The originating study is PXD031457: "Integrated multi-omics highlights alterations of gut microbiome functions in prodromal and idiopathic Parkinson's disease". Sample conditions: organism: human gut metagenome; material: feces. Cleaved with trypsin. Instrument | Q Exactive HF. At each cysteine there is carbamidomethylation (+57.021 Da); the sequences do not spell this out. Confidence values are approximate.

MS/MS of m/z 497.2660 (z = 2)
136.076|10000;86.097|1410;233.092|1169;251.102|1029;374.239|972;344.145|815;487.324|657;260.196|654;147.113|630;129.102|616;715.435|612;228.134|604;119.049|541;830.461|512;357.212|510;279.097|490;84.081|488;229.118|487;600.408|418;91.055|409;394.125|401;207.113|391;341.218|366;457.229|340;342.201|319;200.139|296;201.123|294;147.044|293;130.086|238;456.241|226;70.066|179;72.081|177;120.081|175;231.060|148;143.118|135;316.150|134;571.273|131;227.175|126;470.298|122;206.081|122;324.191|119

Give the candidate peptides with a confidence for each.
1. YDDLLNLK (prob. 0.99)

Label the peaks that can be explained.
mz,ion
84.081,Imm-K-17
86.097,Imm-L/I
129.102,y1-18
130.086,y1-17
136.076,Imm-Y
147.113,y1
200.139,internal LN-28
201.123,internal DL-28
227.175,internal LL
228.134,internal LN
229.118,internal DL
231.060,internal DD
251.102,a2
260.196,y2
279.097,b2
341.218,internal LLN
342.201,internal DLL
344.145,internal DDL
357.212,y3-17
374.239,y3
394.125,b3
456.241,internal DLLN
457.229,internal DDLL
470.298,y4-17
487.324,y4
600.408,y5
715.435,y6
830.461,y7

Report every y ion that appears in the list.
y1, y2, y3, y4, y5, y6 and y7.

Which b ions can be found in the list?
b2 and b3.

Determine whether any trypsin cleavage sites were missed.
No site was missed.

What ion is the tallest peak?
m/z 136.076 is identified as Imm-Y, representing the immonium ion of tyrosine.